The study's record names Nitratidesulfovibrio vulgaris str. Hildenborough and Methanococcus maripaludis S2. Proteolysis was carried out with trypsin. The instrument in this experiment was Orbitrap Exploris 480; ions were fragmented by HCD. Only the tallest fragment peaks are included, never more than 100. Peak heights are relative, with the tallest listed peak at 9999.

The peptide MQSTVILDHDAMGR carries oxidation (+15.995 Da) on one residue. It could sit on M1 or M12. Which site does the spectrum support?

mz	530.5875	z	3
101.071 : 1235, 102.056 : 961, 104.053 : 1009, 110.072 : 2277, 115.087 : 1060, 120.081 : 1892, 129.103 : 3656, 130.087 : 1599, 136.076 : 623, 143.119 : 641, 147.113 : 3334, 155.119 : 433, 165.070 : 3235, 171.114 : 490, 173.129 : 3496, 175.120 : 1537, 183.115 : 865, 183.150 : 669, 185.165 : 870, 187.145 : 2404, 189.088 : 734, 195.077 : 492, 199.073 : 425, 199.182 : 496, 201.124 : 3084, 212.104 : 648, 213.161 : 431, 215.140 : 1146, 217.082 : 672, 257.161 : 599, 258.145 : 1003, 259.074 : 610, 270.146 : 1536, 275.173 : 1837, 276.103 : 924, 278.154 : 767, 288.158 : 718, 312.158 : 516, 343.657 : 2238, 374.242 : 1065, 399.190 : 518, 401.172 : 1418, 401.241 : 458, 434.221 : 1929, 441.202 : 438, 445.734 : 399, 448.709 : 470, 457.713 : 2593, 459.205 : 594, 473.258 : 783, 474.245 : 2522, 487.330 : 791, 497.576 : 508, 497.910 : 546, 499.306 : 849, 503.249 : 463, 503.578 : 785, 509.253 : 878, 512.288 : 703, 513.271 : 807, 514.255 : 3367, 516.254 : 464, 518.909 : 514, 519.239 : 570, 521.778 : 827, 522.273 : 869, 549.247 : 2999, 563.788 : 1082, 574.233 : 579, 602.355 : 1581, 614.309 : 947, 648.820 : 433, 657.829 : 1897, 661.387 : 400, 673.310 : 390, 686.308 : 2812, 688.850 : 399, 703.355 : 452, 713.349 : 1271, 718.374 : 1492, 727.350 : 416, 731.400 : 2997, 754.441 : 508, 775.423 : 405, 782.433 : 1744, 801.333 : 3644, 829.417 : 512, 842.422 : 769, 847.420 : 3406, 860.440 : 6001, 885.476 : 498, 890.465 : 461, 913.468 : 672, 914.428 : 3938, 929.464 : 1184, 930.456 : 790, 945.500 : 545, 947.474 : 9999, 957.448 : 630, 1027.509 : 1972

There is a fit between y_9(2+) at 514.255, y_5 at 549.247 and y_7 at 801.333 and M1, and none between y_9(2+) at 514.255, y_5 at 549.247 and y_7 at 801.333 and M12. The modification is placed on M1, which gives M(ox)QSTVILDHDAMGR.

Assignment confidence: very high
Assigned peaks:
801.333	y_7
514.255	y_9(2+)
549.247	y_5
686.308	y_6
457.713	y_8(2+)
110.072	Imm-H
343.657	y_6(2+)
1027.509	y_9
434.221	y_4
657.829	y_12(2+)
175.120	y_1
270.146	internal-STV-H2O
401.172	y_7(2+)
713.349	y_13-NH3(2+)
101.071	Imm-Q
563.788	y_10(2+)
104.053	Imm-M
614.309	y_11(2+)
276.103	b_2
509.253	prec-CH4SO(3+)
288.158	internal-STV
212.104	b_2-CH4SO
259.074	b_2-NH3
448.709	y_8-H2O(2+)
401.241	internal-STVI
648.820	y_12-H2O(2+)